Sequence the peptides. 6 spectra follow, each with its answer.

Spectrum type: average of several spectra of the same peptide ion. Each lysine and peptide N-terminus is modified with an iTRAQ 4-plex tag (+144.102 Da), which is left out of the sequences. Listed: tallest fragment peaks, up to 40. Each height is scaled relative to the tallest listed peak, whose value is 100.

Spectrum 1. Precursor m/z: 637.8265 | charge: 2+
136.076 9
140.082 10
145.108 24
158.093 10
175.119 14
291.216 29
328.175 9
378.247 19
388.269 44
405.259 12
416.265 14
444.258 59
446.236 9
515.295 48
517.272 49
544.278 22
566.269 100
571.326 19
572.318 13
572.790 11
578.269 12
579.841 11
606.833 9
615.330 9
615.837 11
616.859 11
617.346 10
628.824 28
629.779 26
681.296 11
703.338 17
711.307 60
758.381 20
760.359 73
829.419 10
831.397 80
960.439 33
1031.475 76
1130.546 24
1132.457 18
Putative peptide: VAEAGGEASSPR
ID confidence: 99%
Calculated monoisotopic mass: 1273.6384 Da
Explained intensity: 54%
Bonds covered: 8 of 11
Peak labels:
ion	m/z
y1+	175.119
y4+	446.236
y5+	517.272
y7+	703.338
y8+	760.359
y9+	831.397
y10+	960.439
y11+	1031.475
b3+	444.258
b4+	515.295
b5+	572.318
b7+	758.381
b8+	829.419
y1-NH3+	158.093
a3+	416.265
precursor-H2O++	628.824
whole tag	145.108

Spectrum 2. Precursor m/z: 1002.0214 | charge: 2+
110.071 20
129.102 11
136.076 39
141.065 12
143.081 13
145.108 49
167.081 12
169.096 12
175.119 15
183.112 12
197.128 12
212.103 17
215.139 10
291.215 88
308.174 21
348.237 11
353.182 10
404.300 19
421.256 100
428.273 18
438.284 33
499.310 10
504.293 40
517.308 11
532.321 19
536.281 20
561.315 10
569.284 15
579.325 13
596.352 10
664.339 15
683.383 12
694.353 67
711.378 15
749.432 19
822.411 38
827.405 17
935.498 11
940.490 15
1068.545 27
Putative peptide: YITGDQLGALYQDFVR
ID confidence: 99%
Calculated monoisotopic mass: 2002.0282 Da
Explained intensity: 56%
Bonds covered: 11 of 15
Peak labels:
ion	m/z
y1+	175.119
y4+	536.281
y5+	664.339
y6+	827.405
y7+	940.490
y9+	1068.545
b1+	308.174
b2+	421.256
b4+	579.325
b5+	694.353
b6+	822.411
b7+	935.498
b3-H2O+	504.293
b4-H2O+	561.315
int IT-H2O	197.128
int IT	215.139
imm. Y	136.076
whole tag	145.108

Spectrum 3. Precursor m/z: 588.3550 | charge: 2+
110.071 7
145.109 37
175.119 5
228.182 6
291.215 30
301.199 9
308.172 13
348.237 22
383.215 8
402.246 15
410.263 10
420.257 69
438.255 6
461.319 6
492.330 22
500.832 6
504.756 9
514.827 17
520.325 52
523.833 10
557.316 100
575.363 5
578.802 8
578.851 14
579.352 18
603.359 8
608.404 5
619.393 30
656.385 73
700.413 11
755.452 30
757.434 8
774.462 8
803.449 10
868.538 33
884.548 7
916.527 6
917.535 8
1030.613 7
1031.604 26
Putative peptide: YLVVHKE
ID confidence: 99%
Calculated monoisotopic mass: 1174.6954 Da
Explained intensity: 69%
Bonds covered: 6 of 6
Peak labels:
ion	m/z
y2+	420.257
y3+	557.316
y4+	656.385
y5+	755.452
y6+	868.538
b1+	308.172
b3+	520.325
b4+	619.393
b6++	514.827
y2-H2O+	402.246
a3+	492.330
precursor-H2O++	579.352
int HK	410.263
int VVHK	608.404
imm. H	110.071
whole tag	145.109

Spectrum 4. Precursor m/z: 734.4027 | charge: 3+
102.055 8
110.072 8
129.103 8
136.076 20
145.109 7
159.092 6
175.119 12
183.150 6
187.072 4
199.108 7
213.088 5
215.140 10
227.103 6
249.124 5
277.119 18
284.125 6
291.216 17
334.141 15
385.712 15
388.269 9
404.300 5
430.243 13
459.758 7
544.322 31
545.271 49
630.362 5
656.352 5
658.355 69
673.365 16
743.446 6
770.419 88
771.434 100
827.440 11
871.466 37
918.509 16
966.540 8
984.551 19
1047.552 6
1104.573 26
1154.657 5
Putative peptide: VADDLLFEGLLTPEGAQIR
ID confidence: 99%
Calculated monoisotopic mass: 2200.1861 Da
Explained intensity: 85%
Bonds covered: 13 of 18
Peak labels:
ion	m/z
y1+	175.119
y5+	544.322
y6+	673.365
y7+	770.419
y7++	385.712
y8+	871.466
y9+	984.551
y11+	1154.657
b3+	430.243
b4+	545.271
b5+	658.355
b6+	771.434
b7+	918.509
b8+	1047.552
b9+	1104.573
y9-H2O+	966.540
a5+	630.362
a6+	743.446
int AD	187.072
int TP	199.108
int LT	215.140
int PE	227.103
int FE-CO	249.124
int FE	277.119
int PEG	284.125
int FEG	334.141
imm. E	102.055
whole tag	145.109

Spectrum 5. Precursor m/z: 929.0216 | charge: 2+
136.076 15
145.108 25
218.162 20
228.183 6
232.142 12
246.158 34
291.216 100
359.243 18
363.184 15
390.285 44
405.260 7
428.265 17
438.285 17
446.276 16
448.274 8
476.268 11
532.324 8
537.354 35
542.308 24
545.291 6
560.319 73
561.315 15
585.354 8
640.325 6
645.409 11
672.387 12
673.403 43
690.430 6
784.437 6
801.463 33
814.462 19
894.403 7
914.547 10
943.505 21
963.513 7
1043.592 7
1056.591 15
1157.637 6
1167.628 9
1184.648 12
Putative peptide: TLSNIQIENYFVK
ID confidence: 99%
Calculated monoisotopic mass: 1856.0287 Da
Explained intensity: 83%
Bonds covered: 12 of 12
Peak labels:
ion	m/z
y1+	291.216
y2+	390.285
y3+	537.354
y5+	814.462
y6+	943.505
y7+	1056.591
y8+	1184.648
b1+	246.158
b2+	359.243
b3+	446.276
b4+	560.319
b5+	673.403
b6+	801.463
b7+	914.547
b8+	1043.592
b9+	1157.637
y8-NH3+	1167.628
b3-H2O+	428.265
b4-H2O+	542.308
b6-NH3+	784.437
a1+	218.162
a4+	532.324
a5+	645.409
imm. Y	136.076
whole tag	145.108
b4+ isotope	561.315

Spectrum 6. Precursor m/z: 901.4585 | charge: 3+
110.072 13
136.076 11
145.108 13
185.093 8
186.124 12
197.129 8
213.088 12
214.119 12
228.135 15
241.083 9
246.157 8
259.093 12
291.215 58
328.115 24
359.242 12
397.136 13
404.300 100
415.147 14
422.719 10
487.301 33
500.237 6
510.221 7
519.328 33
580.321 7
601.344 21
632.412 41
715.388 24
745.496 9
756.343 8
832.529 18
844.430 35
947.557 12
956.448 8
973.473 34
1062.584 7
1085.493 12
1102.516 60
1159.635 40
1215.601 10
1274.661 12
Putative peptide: TLQNNEEEINVDPDDSILDLK
ID confidence: 99%
Calculated monoisotopic mass: 2701.3538 Da
Explained intensity: 90%
Bonds covered: 19 of 20
Peak labels:
ion	m/z
y1+	291.215
y2+	404.300
y3+	519.328
y4+	632.412
y5+	745.496
y6+	832.529
y7+	947.557
y8+	1062.584
y9+	1159.635
y9++	580.321
y10+	1274.661
b1+	246.157
b2+	359.242
b3+	487.301
b4+	601.344
b5+	715.388
b6+	844.430
b7+	973.473
b8+	1102.516
b9+	1215.601
b7-NH3+	956.448
b8-NH3+	1085.493
int DP-CO	185.093
int NV-CO	186.124
int DP	213.088
int NV	214.119
int IN	228.135
int EE-H2O	241.083
int EE	259.093
int DPD	328.115
int PDDS	415.147
whole tag	145.108

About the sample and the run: The material is from Plasmodium falciparum. Method used for fragmentation: HCD.